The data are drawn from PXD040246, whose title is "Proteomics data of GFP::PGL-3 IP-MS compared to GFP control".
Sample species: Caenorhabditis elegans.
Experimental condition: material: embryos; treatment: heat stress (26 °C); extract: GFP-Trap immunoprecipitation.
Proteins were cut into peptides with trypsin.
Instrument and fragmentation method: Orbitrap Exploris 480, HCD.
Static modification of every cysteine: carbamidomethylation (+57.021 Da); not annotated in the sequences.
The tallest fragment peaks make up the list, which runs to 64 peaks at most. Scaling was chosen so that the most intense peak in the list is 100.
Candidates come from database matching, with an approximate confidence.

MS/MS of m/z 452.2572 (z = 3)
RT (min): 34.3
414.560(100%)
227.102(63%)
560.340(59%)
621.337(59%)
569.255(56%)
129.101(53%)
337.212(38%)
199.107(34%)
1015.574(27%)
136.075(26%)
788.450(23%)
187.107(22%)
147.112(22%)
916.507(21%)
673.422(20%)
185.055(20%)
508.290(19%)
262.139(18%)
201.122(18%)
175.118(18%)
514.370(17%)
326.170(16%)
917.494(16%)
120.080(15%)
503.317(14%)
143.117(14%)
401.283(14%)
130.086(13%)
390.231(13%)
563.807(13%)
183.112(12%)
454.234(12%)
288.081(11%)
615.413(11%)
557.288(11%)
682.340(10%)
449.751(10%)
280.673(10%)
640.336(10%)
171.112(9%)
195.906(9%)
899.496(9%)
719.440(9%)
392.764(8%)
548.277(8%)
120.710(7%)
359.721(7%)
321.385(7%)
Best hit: IPEVQDLGLKDK
Certainty: 99%
Bonds covered: 10 of 11
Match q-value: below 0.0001
Precursor neutral mass: 1353.750 Da
Ion assignments: y1-18 = 129.101, y1-17 = 130.086, internal LG-28 = 143.117, y1 = 147.112, internal LG = 171.112, y3-17(2+) = 187.107, internal PE-28 = 199.107, internal PE = 227.102, y2 = 262.139, y5(2+) = 280.673, internal PEV = 326.170, y6(2+) = 337.212, y3 = 390.231, y11(3+) = 414.560, y8-18(2+) = 449.751, y4 = 503.317, y9(2+) = 508.290, y5 = 560.340, y10-18(2+) = 563.807, internal PEVQD = 569.255, y11(2+) = 621.337, y6 = 673.422, b6 = 682.340, y7 = 788.450, y8 = 916.507, y9 = 1015.574